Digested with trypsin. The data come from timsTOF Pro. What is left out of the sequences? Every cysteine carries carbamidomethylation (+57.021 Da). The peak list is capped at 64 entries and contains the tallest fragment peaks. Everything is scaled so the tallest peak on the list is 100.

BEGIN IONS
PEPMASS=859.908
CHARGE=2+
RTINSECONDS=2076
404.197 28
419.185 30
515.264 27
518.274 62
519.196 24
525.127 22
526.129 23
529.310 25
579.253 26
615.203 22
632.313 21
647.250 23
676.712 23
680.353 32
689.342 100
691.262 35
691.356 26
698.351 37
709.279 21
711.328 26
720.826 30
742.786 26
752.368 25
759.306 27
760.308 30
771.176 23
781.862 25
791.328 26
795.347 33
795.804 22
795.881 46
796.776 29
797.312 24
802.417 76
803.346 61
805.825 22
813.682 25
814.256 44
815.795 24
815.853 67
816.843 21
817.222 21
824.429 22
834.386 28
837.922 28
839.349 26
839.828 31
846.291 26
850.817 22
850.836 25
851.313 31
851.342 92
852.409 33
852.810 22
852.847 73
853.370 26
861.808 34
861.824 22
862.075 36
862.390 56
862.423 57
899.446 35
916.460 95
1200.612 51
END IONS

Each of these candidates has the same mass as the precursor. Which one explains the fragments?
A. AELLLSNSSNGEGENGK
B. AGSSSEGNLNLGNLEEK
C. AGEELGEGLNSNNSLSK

Chosen: B (AGSSSEGNLNLGNLEEK).

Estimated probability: 99%
Matched peaks: {"518.274": "y4", "519.196": "b6", "632.313": "y5", "689.342": "y6", "752.368": "y14++", "795.881": "y15++", "802.417": "y7", "803.346": "b9", "899.446": "y8-NH3", "916.460": "y8", "1200.612": "y11"}